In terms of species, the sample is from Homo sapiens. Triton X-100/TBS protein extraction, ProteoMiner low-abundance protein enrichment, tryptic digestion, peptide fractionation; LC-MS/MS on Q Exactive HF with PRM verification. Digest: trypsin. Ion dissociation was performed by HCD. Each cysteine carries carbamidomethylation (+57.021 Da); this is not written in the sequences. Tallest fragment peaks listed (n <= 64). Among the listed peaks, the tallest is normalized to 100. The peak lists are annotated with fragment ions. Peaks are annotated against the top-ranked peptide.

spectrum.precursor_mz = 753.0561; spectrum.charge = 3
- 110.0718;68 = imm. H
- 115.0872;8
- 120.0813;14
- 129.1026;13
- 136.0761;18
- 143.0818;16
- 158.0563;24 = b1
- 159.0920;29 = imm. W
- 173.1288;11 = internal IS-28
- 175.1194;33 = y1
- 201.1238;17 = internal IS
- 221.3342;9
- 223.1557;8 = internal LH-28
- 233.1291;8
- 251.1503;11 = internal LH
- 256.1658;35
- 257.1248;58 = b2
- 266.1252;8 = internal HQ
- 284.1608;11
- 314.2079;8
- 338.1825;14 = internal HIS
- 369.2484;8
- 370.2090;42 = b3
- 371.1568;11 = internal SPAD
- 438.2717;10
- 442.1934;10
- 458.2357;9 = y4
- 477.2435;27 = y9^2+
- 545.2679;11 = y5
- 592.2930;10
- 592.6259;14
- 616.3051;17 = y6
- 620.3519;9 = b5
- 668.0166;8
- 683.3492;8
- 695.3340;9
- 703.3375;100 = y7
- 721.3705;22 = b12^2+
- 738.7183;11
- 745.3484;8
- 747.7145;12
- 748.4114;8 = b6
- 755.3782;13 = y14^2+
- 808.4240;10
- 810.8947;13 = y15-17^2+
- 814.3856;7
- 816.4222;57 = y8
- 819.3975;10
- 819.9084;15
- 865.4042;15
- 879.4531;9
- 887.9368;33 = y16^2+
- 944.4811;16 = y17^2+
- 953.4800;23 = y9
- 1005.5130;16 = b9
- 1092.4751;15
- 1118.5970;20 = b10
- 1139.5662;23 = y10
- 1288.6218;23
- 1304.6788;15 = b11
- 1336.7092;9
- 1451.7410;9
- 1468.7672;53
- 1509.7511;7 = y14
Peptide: [+43.0058]-NVLLHQAGEIWHISASPADR
How sure: 99%
Calculated monoisotopic mass: 2256.1400 Da
Mass error: +2.9 ppm
Share of listed intensity explained: 65%
Precursor neutral mass: 2256.146 Da
Residues the ladder does not order: A7-E9, P17-D19